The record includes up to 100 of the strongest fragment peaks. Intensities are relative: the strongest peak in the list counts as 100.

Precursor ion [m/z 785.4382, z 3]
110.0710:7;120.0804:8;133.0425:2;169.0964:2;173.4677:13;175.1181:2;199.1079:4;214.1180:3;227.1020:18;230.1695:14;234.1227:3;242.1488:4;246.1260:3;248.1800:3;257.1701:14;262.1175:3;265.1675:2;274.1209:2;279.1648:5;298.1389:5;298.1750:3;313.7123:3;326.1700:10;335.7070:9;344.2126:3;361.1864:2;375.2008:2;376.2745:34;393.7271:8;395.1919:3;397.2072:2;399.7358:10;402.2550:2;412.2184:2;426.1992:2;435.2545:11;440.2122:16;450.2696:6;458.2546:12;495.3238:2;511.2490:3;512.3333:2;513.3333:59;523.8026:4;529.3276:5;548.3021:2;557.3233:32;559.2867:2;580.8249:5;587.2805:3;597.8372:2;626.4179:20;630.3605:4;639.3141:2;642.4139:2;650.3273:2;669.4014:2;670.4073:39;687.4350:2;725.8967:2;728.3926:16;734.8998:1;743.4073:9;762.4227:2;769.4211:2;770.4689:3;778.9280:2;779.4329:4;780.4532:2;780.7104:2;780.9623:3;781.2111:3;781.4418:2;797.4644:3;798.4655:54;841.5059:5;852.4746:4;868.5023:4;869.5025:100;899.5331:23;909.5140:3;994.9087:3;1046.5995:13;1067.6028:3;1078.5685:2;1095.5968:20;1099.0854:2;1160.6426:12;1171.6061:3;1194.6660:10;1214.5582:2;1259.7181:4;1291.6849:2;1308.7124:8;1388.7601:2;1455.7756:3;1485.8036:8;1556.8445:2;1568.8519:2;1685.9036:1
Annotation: y1 +K(+229.16) 376.27; y2 +H 513.33; y2++ 257.17; y3 +I 626.42; y3++ 313.71; y4++ +C(+57.02) 393.73; y5 +L 899.53; y5++ 450.27; y6 +F 1046.60; y6++ 523.80; y7 +N 1160.64; y7++ 580.82; y8 +V 1259.72; y8++ 630.36; y9 +E 1388.76; y10 +P 1485.80; y10++ 743.41; y11 +A 1556.84; y11++ 778.93; b1 +(+229.16)-N 344.21; b2 +N 458.25; b3 +V 557.32; b4 +I 670.41; b5 +Q 798.47; b6 +A 869.50; b8 +PE 1095.60; b9 +V 1194.67; b10 +N 1308.71; b11 +F 1455.78; b12 +L 1568.85; y2-H2O 495.32; y4-NH3 769.42; y10-NH3++ 734.90; b5-H2O 780.45; b5-NH3 781.44; b6-NH3 852.47; b8-NH3 1078.57; b10-NH3 1291.68; a3 529.33; a4 642.41; a5 770.47; a6 841.51; a8 1067.60; parent-H2O+++ 779.43; internal AP 169.10; internal PE-CO 199.11; internal NV 214.12; internal PE 227.10; internal NF-CO 234.12; internal IQ 242.15; internal LC(+57.02)-CO 246.13; internal NF 262.12; internal LC(+57.02) 274.12; internal APE 298.14; internal PEV 326.17; internal VNF 361.19; internal NFL 375.20; internal APEV 397.21; internal QAPE 426.20; internal PEVN 440.21; internal PEVNF 587.28; immonium H 110.07; immonium F 120.08; immonium C(cam) 133.04; whole tag 230.17
Best match: (+229.16)-NNVIQAPEVNFLC(+57.02)IHK(+229.16)
Certainty: 99%
Other contenders: none in contention
Modified residues: a TMT 6/10/11-plex tag on the N-terminus, carbamidomethylation on C13 and a TMT 6/10/11-plex tag on K16
Monoisotopic mass: 2353.2982 Da
Matched intensity: 84%
Source protein: Glycylpeptide N-tetradecanoyltransferase (CTHT_0018070, G0S2Q3)
Position in protein: 289-304
Protein's organism: Chaetomium thermophilum
Neutral mass: 2353.293 Da
Order not fixed by the main ion series: none

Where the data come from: Sample source (organism): Thermochaetoides thermophila. Experimental condition: strain: CGMCC 3.17990; material: mycelium; medium: CCM medium; time: 3 days growth; temperature: 30, 50 and 55 °C mixed in one TMT set; fraction: 18. Digestion of the proteins employed trypsin. Note that the data were acquired on Q Exactive Plus with HCD fragmentation.